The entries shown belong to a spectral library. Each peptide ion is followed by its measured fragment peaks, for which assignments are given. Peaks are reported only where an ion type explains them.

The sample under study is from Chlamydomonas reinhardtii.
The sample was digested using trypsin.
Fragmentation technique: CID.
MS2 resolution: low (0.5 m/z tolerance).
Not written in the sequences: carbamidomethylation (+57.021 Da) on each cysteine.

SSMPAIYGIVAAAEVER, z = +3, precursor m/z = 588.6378
422.89 10 y8++
461.12 18 b9++
510.71 62 b10++
532.44 68 y4
533.55 15 y4 13C
546.17 100 b11++
569.41 22 b6-H2O
603.41 83 y5
604.40 21 y5 13C
674.45 74 y6
675.42 19 y6 13C
681.35 12 y13++ or b14++
730.18 86 y14++
745.42 55 y7
746.43 21 y7 13C
750.45 15 b7
795.64 40 y15++ or b16++
844.46 14 y8
920.47 20 b9
921.45 11 b9 13C
1019.52 10 b10
Confidence in the match: confident